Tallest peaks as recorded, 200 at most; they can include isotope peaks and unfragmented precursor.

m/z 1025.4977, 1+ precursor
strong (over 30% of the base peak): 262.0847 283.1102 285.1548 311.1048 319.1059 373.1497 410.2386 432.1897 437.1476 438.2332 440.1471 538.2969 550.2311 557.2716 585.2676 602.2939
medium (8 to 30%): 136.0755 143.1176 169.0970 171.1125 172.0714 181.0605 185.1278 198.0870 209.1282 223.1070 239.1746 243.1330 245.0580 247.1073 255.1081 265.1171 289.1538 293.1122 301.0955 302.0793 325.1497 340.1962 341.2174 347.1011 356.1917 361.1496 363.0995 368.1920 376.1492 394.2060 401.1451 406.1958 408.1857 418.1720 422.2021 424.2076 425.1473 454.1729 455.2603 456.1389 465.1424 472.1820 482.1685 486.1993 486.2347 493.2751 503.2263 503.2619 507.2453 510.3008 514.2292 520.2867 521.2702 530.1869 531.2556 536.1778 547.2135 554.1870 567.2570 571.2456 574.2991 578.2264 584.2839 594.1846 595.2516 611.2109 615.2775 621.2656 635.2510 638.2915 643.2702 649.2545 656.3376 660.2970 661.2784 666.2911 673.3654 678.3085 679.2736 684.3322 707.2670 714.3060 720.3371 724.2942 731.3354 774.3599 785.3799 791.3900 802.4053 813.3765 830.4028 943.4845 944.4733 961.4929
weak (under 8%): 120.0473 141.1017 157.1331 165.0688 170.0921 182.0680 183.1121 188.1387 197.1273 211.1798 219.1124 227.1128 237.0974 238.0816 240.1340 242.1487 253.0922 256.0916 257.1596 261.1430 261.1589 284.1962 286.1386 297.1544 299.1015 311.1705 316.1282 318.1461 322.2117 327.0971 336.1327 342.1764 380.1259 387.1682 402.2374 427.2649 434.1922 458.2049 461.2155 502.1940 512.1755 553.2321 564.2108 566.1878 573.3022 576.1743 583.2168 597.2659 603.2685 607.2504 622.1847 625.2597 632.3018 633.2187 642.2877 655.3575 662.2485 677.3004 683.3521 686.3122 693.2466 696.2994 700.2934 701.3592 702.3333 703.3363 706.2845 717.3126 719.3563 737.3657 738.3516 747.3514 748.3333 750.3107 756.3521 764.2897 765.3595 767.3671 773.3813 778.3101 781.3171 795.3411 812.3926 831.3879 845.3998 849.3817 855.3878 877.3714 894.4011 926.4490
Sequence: VALGNM(ox)YEL
Conf.: 90%
Modified residues: oxidation on M6
Elemental formula: C45H72N10O15S
Calculated mass: 1024.4899 Da
Precursor error: +0.5 ppm
Explained intensity: 20%
Bond coverage: 7 of 8
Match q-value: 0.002
Protein: Poly [ADP-ribose] polymerase 1 (PARP1, P09874)
Residues: 924-932
Precursor neutral mass: 1024.490 Da
Fragment matches:
136.08  immonium Y
143.12  a2
171.11  b2
243.13  y2-H2O
261.14  y2
284.20  b3
341.22  b4
406.20  y3-H2O
424.21  y3
427.26  a5
438.23  b5-NH3
455.26  b5
507.25  y4-CH4SO
538.30  b6-CH4SO
553.23  y4-H2O
571.25  y4
574.30  a6
584.28  b6-H2O
585.27  b6-NH3
602.29  b6
678.31  y6-CH4SO
701.36  b7-CH4SO
724.29  y6-H2O
737.37  a7
747.35  b7-H2O
748.33  b7-NH3
765.36  b7
791.39  y7-CH4SO
830.40  b8-CH4SO
855.39  y7
877.37  b8-NH3
894.40  b8
961.49  precursor-CH4SO

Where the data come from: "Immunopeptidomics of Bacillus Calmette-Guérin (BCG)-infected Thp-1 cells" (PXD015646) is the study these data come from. Conditions of this sample: organism: Homo sapiens infected with Mycobacterium bovis BCG; strain: THP-1; material: macrophage-like cells (PMA-differentiated); treatment: infection with BCG-GFP; extract: HLA class I-bound peptides (W6/32 immunoprecipitation); fraction: pooled odd HPLC fractions. Peptides analyzed as is, no protease digest. These spectra were measured on Orbitrap Fusion Lumos.